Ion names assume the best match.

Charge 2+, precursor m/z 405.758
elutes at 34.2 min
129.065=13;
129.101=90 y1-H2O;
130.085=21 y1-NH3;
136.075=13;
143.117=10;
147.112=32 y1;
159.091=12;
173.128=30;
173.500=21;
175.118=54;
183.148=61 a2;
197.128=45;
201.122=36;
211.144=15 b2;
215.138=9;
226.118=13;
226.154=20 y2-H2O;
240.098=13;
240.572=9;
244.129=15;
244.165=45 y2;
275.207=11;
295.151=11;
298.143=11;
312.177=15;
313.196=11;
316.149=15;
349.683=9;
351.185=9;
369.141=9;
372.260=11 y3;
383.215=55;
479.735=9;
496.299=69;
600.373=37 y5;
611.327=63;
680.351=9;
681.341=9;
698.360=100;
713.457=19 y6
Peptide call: PILDKPK, probability 0.98
Modifications: none | Monoisotopic mass: 809.5011 Da | Bonds covered: 5 of 6 | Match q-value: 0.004 | Species: Mus musculus | Neutral mass: 809.501 Da | Peptide ends: one end was not made by the enzyme | Order taken from the database: L3-D4

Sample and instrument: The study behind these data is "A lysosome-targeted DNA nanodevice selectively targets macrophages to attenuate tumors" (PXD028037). The sample was taken from Mus musculus. Peptides were generated by digestion with trypsin. Instrument: Orbitrap Fusion Lumos; fragmentation: HCD.